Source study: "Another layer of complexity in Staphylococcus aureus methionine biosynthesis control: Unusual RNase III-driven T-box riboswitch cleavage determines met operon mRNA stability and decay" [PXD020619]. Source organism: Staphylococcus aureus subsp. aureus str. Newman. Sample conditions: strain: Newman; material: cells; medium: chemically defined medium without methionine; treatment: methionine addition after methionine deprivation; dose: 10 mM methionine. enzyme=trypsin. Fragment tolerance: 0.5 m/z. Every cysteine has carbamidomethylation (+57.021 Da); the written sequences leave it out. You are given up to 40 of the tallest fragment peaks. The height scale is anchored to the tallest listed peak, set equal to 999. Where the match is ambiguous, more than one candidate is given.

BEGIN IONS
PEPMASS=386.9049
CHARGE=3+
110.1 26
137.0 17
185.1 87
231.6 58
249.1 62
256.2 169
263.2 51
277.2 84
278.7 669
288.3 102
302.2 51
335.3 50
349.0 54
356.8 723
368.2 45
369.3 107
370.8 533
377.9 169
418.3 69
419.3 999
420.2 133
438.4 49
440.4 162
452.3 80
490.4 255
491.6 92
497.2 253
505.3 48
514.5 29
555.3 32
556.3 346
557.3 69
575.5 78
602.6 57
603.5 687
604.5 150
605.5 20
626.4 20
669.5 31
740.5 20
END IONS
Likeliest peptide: LR(+10.01)PLLHYAR(+10.01), very strong, 99%
Formula: C41[13C]12H87N9[15N]8O11; Monoisotopic mass: 1157.6936 Da; Precursor error: -0.7 ppm; Backbone bonds with an ion: 6 of 8; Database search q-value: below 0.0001; From protein: Poly(ribitol-phosphate) beta-N-acetylglucosaminyltransferase TarS (tarS, A0A0H3JPC6); Position in protein: 298-306; Measured neutral mass: 1157.693 Da; Order not fixed by the main ion series: L1-R2, P3-L4
Annotation: {"419.3": "y3", "603.5": "b5", "278.7": "y4²⁺", "370.8": "b6²⁺", "556.3": "y4", "490.4": "b4", "256.2": "y2", "440.4": "y7²⁺", "604.5": "b5 isotope", "420.2": "y3 isotope", "185.1": "y1", "452.3": "b7²⁺", "557.3": "y4 isotope", "263.2": "b2-NH3", "302.2": "b5²⁺", "335.3": "y5²⁺", "669.5": "y5", "110.1": "imm(H)", "740.5": "b6"}